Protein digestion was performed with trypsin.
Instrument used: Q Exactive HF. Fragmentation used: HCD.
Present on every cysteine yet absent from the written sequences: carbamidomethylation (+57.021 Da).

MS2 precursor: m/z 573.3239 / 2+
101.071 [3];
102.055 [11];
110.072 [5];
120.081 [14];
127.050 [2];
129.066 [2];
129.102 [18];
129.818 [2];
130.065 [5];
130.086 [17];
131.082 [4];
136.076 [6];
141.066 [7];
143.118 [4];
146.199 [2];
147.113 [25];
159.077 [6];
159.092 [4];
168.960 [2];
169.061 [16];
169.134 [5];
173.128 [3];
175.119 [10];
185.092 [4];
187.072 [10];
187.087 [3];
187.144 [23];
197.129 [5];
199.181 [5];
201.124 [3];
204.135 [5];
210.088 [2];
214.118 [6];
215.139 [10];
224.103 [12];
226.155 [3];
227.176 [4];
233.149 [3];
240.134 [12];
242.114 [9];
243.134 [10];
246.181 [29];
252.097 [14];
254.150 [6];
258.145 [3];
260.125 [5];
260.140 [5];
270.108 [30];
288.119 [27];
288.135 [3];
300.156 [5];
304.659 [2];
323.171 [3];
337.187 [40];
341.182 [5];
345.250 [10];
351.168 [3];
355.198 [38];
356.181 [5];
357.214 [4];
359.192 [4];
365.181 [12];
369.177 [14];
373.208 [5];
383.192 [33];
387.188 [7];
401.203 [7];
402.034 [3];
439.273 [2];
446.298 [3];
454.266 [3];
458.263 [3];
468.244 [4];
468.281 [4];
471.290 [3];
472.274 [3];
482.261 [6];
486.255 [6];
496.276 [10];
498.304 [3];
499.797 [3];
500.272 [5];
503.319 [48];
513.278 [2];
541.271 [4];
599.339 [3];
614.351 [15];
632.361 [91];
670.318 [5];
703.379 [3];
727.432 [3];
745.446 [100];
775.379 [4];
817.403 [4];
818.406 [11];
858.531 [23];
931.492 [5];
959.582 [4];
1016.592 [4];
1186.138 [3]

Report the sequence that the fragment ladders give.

Precursor neutral mass is 1144.633 Da (m/z 573.3239, charge state 2+).

Reading the y ions from the C-terminus, with water plus a proton (19.018) as the start:
y1 147.113: +128.095 = K
y2 246.181: +99.068 = V
y3 345.250: +99.069 = V
y4 446.298: +101.048 = T
y5 503.319: +57.021 = G
y6 632.361: +129.042 = E
y7 745.446: +113.085 = L/I
y8 858.531: +113.085 = L/I
y9 959.582: +101.051 = T
y10 1016.592: +57.010 = G
From the final y ion to the full peptide (MH+): 129.05 = E

Start at 1.007 (a proton) and follow the b series from the N-terminus:
b? 187.072: +186.065 = a gap (could be W, or A + D, or E + G, in either order)
b? 288.119: +101.047 = T
b? 401.203: +113.084 = L/I

Matched peptide: EGTLLEGTVVK. Calculated mass: 1144.634 Da. Note that the steps do not separate L from I.

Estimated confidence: 99%
Peaks accounted for: y1 = 147.113, y2 = 246.181, y3 = 345.250, y4 = 446.298, y5 = 503.319, y6 = 632.361, y7 = 745.446, y8 = 858.531, y9 = 959.582, y10 = 1016.592, b2 = 187.072, b3 = 288.119, b4 = 401.203, y1-H2O = 129.102, y1-NH3 = 130.086, y6-H2O = 614.351, y7-H2O = 727.432, y9-H2O^2 = 471.290, y10-H2O^2 = 499.797, b2-H2O = 169.061, b3-H2O = 270.108, b4-H2O = 383.192, b5-H2O = 496.276, a1 = 102.055, a2 = 159.077, a3 = 260.125, a4 = 373.208, int(TV-CO) = 173.128, int(TL-CO) = 187.144, int(TL-H2O) = 197.129, int(LL-CO) = 199.181, int(TV) = 201.124, int(TL) = 215.139, int(LL) = 227.176, int(GTV-H2O) = 240.134, int(LE) = 243.134, int(GTV) = 258.145, int(LEG) = 300.156, int(GTVV) = 357.214, int(EGTV) = 387.188